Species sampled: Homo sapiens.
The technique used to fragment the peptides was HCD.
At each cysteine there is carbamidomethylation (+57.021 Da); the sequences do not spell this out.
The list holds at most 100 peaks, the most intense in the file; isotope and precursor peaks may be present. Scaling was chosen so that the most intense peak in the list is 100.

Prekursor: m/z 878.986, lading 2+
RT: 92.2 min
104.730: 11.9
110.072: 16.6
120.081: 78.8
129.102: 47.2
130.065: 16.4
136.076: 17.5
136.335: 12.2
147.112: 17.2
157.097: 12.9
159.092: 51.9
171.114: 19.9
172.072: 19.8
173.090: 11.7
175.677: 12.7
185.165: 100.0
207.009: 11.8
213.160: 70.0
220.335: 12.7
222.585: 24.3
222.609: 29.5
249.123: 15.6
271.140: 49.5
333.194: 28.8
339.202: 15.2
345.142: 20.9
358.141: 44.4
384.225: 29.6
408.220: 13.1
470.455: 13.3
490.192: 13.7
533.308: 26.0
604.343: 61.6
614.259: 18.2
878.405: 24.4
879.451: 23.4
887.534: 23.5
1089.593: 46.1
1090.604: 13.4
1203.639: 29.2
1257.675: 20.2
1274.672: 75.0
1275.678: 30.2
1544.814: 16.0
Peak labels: 129.102 y(1)-H2O, 147.112 y(1), 157.097 internal VG, 159.092 Imm-W, 171.114 internal VA, 172.072 internal GN, 185.165 a(2), 213.160 b(2), 271.140 internal VGN, 333.194 y(2), 384.225 b(4), 533.308 y(4), 604.343 y(5), 887.534 y(8), 1089.593 y(10), 1090.604 y(10) iso1, 1203.639 y(11), 1274.672 y(12), 1275.678 y(12) iso1, 1544.814 y(15)
Assignment: LVGNVANSDGLIASLWK (confident)
Modified residues: none
Molecular formula: C79H129N21O24
Theoretical neutral mass: 1755.9519 Da
Intensity explained: 62%
Bonds covered: 10 of 16
Protein match: Emopamil-binding protein-like (EBPL, Q9BY08)
Location: 66-82
Measured neutral mass: 1755.957 Da
Residues whose order the peaks leave open: L1-V2, G3-N4, S8-D9, G10-I12, S14-L15